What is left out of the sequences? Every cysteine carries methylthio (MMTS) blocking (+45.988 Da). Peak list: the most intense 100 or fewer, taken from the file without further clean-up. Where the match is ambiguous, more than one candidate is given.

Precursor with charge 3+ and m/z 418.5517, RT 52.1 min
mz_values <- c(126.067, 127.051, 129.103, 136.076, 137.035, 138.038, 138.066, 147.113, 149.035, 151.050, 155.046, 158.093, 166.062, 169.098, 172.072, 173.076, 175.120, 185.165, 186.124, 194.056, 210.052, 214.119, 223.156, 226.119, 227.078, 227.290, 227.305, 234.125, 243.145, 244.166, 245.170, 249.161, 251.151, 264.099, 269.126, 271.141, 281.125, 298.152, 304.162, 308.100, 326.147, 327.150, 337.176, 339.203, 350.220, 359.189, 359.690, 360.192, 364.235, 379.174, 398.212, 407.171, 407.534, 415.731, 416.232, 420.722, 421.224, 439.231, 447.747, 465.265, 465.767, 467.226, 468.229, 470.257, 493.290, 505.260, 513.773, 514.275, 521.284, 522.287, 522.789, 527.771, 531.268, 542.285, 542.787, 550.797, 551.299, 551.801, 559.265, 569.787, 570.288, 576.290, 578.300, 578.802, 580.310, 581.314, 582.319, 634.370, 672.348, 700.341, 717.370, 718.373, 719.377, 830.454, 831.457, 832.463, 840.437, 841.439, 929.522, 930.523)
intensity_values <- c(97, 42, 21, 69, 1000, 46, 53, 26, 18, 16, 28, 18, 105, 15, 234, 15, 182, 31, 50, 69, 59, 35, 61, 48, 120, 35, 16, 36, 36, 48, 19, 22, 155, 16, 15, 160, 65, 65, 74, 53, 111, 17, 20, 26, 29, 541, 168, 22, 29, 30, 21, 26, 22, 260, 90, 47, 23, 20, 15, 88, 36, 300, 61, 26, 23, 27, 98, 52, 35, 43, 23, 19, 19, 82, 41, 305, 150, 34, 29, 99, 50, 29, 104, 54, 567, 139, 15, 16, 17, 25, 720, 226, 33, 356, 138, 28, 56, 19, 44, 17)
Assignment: H[Oxidation]GNVLHLYER
Probability: 90%
Other candidates: nothing close
Modified residues: oxidation on H1 | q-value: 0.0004 | Residues the ladder does not order: none
Assignments:
126.067,a1+
136.076,imm(Y)
158.093,y1-NH3+
172.072,internal GN
173.076,internal GN isotope
175.120,y1+
186.124,internal NV-CO
214.119,internal NV
223.156,internal LH-CO
251.151,internal LH
271.141,internal GNV
304.162,y2+
308.100,b3-NH3+
350.220,internal VLH
359.189,y5++
359.690,y5++ isotope
360.192,y5++ 2nd isotope
364.235,internal LHL
407.171,b4-NH3+
415.731,y6++
416.232,y6++ isotope
465.265,y7++
465.767,y7++ isotope
467.226,y3+
468.229,y3+ isotope
513.773,y8-NH3++
514.275,y8-NH3++ isotope
522.287,y8++
522.789,y8++ isotope
531.268,b9-H2O++
542.285,y9-NH3++
542.787,y9-NH3++ isotope
550.797,y9++
551.299,y9++ isotope
551.801,y9++ 2nd isotope
580.310,y4+
581.314,y4+ isotope
582.319,y4+ 2nd isotope
700.341,y5-NH3+
717.370,y5+
718.373,y5+ isotope
719.377,y5+ 2nd isotope
830.454,y6+
831.457,y6+ isotope
832.463,y6+ 2nd isotope
929.522,y7+
930.523,y7+ isotope

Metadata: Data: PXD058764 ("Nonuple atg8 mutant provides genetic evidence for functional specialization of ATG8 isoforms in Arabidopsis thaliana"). The origin of the sample is Arabidopsis thaliana. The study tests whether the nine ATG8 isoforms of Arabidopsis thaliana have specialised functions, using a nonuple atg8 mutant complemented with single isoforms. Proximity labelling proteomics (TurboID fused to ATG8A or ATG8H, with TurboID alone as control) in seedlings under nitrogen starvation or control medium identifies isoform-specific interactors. Protease used: trypsin. MS2 spectra: HCD, acquired on Orbitrap Exploris 480.